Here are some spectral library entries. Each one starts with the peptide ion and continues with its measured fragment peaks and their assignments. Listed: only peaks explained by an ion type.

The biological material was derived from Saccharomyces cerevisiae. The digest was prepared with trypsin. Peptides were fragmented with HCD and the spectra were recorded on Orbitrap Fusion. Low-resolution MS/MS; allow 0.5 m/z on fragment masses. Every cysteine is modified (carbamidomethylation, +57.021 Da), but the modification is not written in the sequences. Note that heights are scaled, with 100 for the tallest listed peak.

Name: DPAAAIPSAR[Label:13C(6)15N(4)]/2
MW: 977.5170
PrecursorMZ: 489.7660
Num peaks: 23
167.1 8 y1-18
185.1 53 y1 or a2
213.1 47 b2
256.0 10 a3 or y2
266.1 25 b3-18
284.1 82 b3
355.1 39 b4
356.1 6 b4 isotope
422.2 24 y4-18
426.1 37 b5
427.1 12 b5 isotope
432.3 15 y9^2
440.2 91 y4
441.1 20 y4 isotope
553.3 41 y5
554.2 10 y5 isotope
624.3 100 y6
625.4 31 y6 isotope
678.4 13 y7-17
695.4 78 y7
696.4 34 y7 isotope
766.5 51 y8
767.4 23 y8 isotope
Probability: 99%

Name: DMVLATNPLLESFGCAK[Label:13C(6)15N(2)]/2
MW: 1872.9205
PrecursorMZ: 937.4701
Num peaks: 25
120.0 28 imm F
155.0 20 y1
219.1 55 a2
226.1 22 y2
247.0 86 b2
328.1 12 b3-18
346.2 91 b3
386.3 12 y3
443.1 31 y4
459.2 40 b4
460.3 14 b4 isotope
502.3 16 a5
530.3 36 b5
590.2 17 y5
613.2 24 b6-18
677.3 51 y6
678.2 15 y6 isotope
806.3 41 y7
842.5 14 b8
919.5 42 y8
920.5 25 y8 isotope
928.7 45 precursor-18^2
1111.5 12 y10-18
1129.5 100 y10
1130.5 57 y10 isotope
Probability: 99%

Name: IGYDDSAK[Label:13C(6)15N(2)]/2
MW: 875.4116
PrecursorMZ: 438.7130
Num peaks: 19
136.0 27 imm Y
143.1 10 a2
155.1 12 y1
171.0 16 b2
208.1 2 y2-18
226.1 11 y2
313.1 22 y3
410.2 3 y4-18
428.2 19 y4
429.2 5 y4 isotope
525.2 2 y5-18
543.2 17 y5
544.2 4 y5 isotope
564.2 2 b5
706.3 25 y6
707.3 12 y6 isotope
745.3 3 y7-18
763.3 100 y7
764.3 49 y7 isotope
Probability: 99%

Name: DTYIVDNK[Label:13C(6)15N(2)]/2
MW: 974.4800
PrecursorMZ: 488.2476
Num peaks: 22
136.1 100 imm Y
155.0 12 y1
189.1 52 a2
199.0 13 b2-18
217.0 24 b2
252.1 7 y2-17
269.1 43 y2
362.1 30 b3-18
363.1 7 b3-18 isotope
367.2 9 y3-17
380.0 14 b3
384.2 27 y3
385.1 4 y3 isotope
479.5 10 precursor-18^2
483.2 66 y4
484.2 20 y4 isotope
493.1 3 b4
596.3 47 y5
597.3 17 y5 isotope
742.3 3 y6-17
759.4 35 y6
760.4 21 y6 isotope
Probability: 99%